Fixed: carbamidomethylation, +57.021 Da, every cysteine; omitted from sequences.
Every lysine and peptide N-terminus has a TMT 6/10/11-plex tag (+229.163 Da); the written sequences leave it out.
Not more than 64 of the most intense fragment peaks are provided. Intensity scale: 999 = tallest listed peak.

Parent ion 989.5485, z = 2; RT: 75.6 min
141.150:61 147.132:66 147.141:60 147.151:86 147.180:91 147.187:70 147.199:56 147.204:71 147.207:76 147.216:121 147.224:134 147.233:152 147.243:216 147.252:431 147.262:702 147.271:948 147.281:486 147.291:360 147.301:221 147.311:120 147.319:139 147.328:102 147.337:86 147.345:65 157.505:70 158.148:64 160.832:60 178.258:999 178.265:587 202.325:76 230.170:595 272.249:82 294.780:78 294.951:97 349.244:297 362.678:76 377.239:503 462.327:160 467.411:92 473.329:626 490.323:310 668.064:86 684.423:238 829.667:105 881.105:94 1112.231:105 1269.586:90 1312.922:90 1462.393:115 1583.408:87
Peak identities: 473.329 y2 | 684.423 y4 | 377.239 b1 | 490.323 b2 | 349.244 a1 | 462.327 a2 | 230.170 whole tag
Sequence: FLPMFLSDNPNPK
P(correct): 90%
Elemental formula: C87[13C]8H146N18[15N]2O23S; Monoisotopic mass: 1977.0800 Da; Precursor mass error: +1.3 ppm; Backbone bonds with an ion: 4 of 12; Precursor neutral mass: 1977.082 Da; Order not shown by the fragments: P3-N9, P10-N11, P12-K13

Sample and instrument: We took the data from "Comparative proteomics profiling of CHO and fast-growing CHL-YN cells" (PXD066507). In terms of species, the sample is from Cricetulus griseus. enzyme=trypsin. Instrument = Orbitrap Fusion Lumos; fragmentation = HCD.